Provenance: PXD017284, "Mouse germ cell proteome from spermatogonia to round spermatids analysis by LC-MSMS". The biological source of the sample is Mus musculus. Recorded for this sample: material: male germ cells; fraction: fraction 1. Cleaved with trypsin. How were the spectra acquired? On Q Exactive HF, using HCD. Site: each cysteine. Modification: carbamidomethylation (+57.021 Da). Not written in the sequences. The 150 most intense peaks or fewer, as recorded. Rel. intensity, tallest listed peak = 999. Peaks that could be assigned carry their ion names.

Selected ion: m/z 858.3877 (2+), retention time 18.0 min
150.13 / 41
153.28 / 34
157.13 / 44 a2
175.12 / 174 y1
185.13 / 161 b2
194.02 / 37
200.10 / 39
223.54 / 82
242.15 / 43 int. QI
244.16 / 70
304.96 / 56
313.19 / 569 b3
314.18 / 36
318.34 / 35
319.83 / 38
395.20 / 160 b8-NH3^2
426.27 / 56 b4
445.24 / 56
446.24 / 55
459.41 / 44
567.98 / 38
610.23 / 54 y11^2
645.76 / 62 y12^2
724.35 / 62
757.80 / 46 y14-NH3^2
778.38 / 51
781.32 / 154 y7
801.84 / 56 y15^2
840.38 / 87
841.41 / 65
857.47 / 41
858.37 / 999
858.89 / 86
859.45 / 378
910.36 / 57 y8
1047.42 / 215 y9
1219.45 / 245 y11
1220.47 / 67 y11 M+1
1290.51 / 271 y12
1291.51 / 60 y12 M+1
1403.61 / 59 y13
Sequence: LAQIAGDHECGSSSQR, 0.99
Molecular formula: C67H110N24O27S
Theoretical neutral mass: 1714.7693 Da
Precursor error: -4.9 ppm
Intensity explained: 51%
Bond coverage: 9 of 15
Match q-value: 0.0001
Observed mass: 1714.761 Da